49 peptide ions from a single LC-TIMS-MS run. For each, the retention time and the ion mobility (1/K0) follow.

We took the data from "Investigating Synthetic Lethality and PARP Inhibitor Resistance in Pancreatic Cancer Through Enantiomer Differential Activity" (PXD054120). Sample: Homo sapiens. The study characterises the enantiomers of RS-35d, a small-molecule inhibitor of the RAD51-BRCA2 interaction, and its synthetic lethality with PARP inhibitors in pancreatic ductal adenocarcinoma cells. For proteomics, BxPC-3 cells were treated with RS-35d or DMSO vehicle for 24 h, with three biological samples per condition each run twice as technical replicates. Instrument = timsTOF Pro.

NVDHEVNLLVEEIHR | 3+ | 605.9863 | 49.1 min | 0.876
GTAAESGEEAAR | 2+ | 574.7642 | 8.2 min | 0.855
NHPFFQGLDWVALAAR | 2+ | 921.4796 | 49.7 min | 1.126
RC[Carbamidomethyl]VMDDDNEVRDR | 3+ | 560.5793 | 15.1 min | 0.835
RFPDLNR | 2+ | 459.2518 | 20.3 min | 0.806
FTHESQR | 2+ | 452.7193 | 6.5 min | 0.804
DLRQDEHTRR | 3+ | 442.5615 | 7.2 min | 0.736
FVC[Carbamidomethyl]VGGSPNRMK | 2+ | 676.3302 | 21.1 min | 1.000
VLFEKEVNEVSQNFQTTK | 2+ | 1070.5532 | 38.3 min | 1.218
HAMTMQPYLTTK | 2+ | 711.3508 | 24.6 min | 1.019
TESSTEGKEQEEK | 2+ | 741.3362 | 7.2 min | 1.045
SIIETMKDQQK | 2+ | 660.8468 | 20.8 min | 0.978
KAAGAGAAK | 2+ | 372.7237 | 3.6 min | 0.743
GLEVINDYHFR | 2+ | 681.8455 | 33.3 min | 1.009
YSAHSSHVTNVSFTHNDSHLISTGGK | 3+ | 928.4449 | 21.2 min | 1.134
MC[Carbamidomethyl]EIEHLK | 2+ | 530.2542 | 21.3 min | 0.890
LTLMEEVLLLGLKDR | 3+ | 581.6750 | 55.4 min | 0.888
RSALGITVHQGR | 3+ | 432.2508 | 15.7 min | 0.775
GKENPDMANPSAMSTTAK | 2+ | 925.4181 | 19.3 min | 1.103
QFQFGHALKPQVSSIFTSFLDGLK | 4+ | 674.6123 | 54.4 min | 0.950
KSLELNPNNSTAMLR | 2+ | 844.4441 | 28.4 min | 1.079
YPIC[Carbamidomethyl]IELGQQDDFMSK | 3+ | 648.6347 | 36.1 min | 0.933
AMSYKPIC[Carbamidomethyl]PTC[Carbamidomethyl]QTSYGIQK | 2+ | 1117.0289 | 27.8 min | 1.200
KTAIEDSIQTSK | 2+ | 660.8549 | 17.4 min | 0.959
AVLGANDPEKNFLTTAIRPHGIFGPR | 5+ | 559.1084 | 40.3 min | 0.902
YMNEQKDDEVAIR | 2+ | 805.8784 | 20.3 min | 1.056
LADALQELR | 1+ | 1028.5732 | 31.4 min | 1.176
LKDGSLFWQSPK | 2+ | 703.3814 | 30.6 min | 1.013
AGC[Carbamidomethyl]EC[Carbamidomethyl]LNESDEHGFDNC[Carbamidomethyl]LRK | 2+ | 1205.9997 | 23.1 min | 1.217
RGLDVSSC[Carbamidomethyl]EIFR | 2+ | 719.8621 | 31.2 min | 1.018
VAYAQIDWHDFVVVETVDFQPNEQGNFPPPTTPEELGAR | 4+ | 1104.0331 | 58.7 min | 0.979
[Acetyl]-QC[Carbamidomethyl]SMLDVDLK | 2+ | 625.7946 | 49.7 min | 0.934
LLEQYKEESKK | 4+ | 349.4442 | 14.5 min | 0.707
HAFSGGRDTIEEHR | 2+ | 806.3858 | 13.1 min | 1.048
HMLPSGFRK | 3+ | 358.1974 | 16.0 min | 0.706
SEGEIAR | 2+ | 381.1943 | 9.1 min | 0.738
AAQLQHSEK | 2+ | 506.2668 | 7.1 min | 0.866
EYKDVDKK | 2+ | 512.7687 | 6.5 min | 0.846
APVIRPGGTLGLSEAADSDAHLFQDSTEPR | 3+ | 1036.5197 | 38.8 min | 1.060
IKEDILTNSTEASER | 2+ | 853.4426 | 32.9 min | 1.084
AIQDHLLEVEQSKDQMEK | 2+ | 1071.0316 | 28.4 min | 1.251
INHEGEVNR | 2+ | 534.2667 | 7.4 min | 0.858
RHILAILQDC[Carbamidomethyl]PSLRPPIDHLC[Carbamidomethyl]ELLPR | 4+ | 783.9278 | 46.2 min | 0.994
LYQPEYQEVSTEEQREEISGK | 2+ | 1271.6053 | 28.9 min | 1.252
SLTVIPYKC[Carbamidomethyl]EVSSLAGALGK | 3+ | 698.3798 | 45.3 min | 1.006
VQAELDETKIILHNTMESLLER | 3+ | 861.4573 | 50.3 min | 1.005
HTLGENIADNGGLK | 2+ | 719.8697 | 23.1 min | 1.002
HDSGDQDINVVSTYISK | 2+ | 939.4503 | 33.3 min | 1.116
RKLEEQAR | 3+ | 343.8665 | 6.6 min | 0.717